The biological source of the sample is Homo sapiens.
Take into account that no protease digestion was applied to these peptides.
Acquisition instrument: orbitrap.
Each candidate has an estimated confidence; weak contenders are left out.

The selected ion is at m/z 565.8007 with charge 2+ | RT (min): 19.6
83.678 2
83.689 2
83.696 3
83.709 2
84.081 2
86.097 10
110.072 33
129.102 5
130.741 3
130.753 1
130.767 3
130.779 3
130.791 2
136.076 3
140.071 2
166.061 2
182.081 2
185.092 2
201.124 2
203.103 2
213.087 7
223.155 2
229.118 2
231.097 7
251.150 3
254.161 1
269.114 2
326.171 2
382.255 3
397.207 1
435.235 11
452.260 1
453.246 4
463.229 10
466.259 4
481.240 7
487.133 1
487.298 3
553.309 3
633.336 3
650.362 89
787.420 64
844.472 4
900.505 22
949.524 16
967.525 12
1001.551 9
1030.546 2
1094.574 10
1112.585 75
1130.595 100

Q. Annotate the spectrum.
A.
182.081,y1
269.114,y2
397.207,y3
553.309,y4
650.362,y5
787.420,y6
900.505,y7
1001.551,y8
231.097,b2
481.240,b4
949.524,b8
633.336,y5-NH3
213.087,b2-H2O
326.171,b3-H2O
463.229,b4-H2O
844.472,b7-H2O
466.259,b8-H2O^2+
203.103,a2
453.246,a4
1130.595,prec
223.155,int(IH-CO)
251.150,int(IH)
254.161,int(PR)
382.255,int(PRK)
84.081,Imm-K-NH3
86.097,Imm-L/I
110.072,Imm-H
136.076,Imm-Y

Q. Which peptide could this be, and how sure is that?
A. ETIHPRKSY
Reliability: 0.99

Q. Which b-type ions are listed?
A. b2, b4 and b8.

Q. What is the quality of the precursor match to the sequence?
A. Theory gives m/z 565.8013; the error is then -1.0 ppm.

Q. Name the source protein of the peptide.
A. Pre-mRNA-processing-splicing factor 8 (PRPF8, Q6P2Q9), residues 1612 to 1620.

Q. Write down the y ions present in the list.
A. y1, y2, y3, y4, y5, y6, y7 and y8.